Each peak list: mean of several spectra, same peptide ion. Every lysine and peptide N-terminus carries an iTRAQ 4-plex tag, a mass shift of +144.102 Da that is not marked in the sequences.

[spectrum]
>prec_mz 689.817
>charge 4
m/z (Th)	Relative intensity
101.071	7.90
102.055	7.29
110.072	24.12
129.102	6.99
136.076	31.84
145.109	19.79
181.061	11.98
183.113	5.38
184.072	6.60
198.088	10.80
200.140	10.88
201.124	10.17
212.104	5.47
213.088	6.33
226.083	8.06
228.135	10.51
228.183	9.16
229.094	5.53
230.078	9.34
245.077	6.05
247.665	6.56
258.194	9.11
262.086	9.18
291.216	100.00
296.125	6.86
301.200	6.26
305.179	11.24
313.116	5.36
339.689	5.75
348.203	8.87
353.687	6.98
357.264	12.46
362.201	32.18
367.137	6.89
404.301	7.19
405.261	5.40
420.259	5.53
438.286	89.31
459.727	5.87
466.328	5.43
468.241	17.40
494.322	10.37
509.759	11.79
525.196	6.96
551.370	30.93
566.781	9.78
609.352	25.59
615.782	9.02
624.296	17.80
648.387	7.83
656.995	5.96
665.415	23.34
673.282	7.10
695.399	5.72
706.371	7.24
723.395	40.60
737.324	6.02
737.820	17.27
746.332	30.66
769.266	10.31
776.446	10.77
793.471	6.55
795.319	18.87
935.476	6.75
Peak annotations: 291.22 [y(1) +K] | 438.29 [y(2) +F] | 551.37 [y(3) +L] | 665.42 [y(4) +N] | 793.47 [y(5) +Q] | 258.19 [b(1) +I] | 357.26 [b(2) +V] | 494.32 [b(3) +H] | 247.67 [b(3)++] | 609.35 [b(4) +D] | 305.18 [b(4)++] | 723.40 [b(5) +N] | 362.20 [b(5)++] | 935.48 [b(7) +PD] | 468.24 [b(7)++] | 673.28 [b(10)++ +T[Phospho]ND] | 795.32 [b(12)++ +ED] | 648.39 [y(4)-NH3] | 776.45 [y(5)-NH3] | 353.69 [b(5)-NH3++] | 459.73 [b(7)-NH3++] | 509.76 [b(8)-H3PO4++] | 566.78 [b(9)-H3PO4++] | 624.30 [b(10)-H3PO4++] | 746.33 [b(12)-H3PO4++] | 466.33 [a(3)] | 695.40 [a(5)] | 200.14 [int IN-CO] | 212.10 [int NP] | 213.09 [int PD] | 228.14 [int IN] | 230.08 [int DN] | 245.08 [int DE] | 262.09 [int NM[Oxidation]] | 367.14 [int HDN] | 101.07 [imm Q] | 102.06 [imm E] | 110.07 [imm H] | 145.11 [intact tag]
Proposed sequence: IVHDNPDT[Phospho]NDEDINM[Oxidation]QNLFK - secure
Calculated monoisotopic mass: 2755.2404 Da
Bond coverage: 13 of 19
Stretches of unproven order: P6-D7, T8-D10, E11-D12, I13-M15

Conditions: The sample under study is from Plasmodium falciparum. Fragmentation was carried out by HCD.